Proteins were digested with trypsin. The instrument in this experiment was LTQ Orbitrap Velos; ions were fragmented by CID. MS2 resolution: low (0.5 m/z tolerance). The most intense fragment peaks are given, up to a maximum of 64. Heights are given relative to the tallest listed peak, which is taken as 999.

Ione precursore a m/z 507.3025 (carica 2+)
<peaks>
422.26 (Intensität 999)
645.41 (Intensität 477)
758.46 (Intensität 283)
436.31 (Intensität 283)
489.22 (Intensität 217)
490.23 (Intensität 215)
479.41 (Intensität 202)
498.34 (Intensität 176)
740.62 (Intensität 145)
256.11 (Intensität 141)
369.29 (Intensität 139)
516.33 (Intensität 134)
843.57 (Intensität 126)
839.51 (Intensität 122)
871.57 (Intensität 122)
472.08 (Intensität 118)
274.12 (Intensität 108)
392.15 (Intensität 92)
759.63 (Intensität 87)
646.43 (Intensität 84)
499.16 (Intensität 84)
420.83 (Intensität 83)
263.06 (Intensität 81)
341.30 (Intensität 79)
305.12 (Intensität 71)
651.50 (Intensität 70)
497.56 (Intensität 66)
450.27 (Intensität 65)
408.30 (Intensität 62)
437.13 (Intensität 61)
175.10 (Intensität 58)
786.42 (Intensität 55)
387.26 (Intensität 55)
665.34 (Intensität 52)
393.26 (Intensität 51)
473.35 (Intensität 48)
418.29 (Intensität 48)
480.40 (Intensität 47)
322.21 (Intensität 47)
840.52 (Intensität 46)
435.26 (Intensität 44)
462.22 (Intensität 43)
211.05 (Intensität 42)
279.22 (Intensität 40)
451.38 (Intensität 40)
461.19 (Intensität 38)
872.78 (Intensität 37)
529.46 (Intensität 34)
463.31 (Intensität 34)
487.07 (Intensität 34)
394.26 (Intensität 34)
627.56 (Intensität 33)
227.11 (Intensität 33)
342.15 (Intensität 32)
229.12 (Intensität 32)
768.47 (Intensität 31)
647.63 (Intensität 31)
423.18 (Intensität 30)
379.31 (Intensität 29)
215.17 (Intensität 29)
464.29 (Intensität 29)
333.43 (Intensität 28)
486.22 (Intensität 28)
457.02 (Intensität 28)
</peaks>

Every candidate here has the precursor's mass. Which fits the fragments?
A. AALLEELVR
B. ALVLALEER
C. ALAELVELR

A

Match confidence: almost certain
Ion assignments:
175.10,y1
256.11,b3
274.12,y2
341.30,a4
369.29,b4
387.26,y3
436.31,y7++
472.08,y8++
516.33,y4
645.41,y5
646.43,y5 M+1
758.46,y6
759.63,y6 M+1
839.51,b8
840.52,b8 M+1
871.57,y7